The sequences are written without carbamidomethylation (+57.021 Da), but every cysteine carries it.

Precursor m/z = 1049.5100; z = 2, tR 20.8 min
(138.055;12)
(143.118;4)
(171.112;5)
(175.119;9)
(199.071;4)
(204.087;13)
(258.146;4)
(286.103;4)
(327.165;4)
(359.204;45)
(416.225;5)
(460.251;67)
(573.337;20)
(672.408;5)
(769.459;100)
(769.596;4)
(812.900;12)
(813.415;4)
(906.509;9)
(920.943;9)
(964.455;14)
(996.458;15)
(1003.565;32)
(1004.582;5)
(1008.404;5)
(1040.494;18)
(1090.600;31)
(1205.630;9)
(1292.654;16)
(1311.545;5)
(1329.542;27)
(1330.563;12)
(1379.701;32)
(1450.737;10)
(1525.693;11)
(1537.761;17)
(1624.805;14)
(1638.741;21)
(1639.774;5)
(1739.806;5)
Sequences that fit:
- GLSSESSASSDSPHPVITPSR - very high
PTMs: none
Calculated monoisotopic mass: 2096.9974 Da
Precursor error: +3.8 ppm
Share of listed intensity explained: 87%
Bond coverage: 17 of 20
Protein: Mucin-20 (MUC20, Q8N307)
Neutral mass: 2097.005 Da
Order taken from the database: G1-L2, S4-E5, P19-S20
Identified fragments: 143.12 is a(2); 171.11 is b(2); 175.12 is y(1); 258.15 is b(3); 327.17 is b(4)-18; 359.20 is y(3); 460.25 is y(4); 573.34 is y(5); 672.41 is y(6); 769.46 is y(7); 812.90 is y(16)^2+; 906.51 is y(8); 920.94 is y(18)^2+; 964.46 is y(19)^2+; 1003.57 is y(9); 1008.40 is b(11); 1040.49 is parent-18^2+; 1090.60 is y(10); 1205.63 is y(11); 1292.65 is y(12); 1311.55 is b(14)-18; 1329.54 is b(14); 1379.70 is y(13); 1450.74 is y(14); 1525.69 is b(16); 1537.76 is y(15); 1624.81 is y(16); 1638.74 is b(17); 1739.81 is b(18)

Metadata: The sample originates from Homo sapiens. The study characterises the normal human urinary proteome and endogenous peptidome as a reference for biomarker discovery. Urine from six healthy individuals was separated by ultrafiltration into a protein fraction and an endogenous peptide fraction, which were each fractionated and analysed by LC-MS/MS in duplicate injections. Urine ultrafiltration separating proteins (retentate, digested) from endogenous peptides (filtrate); each fractionated into pooled fractions (3-5, 6, 7-9); LC-MS/MS on Q Exactive, duplicate injections. Conditions of this sample: material: urine; clinical group: healthy; extract: protein fraction (ultrafiltration retentate, digested); fraction: fraction 6; method: LC-MS/MS, Q Exactive. Fragmentation mode: HCD.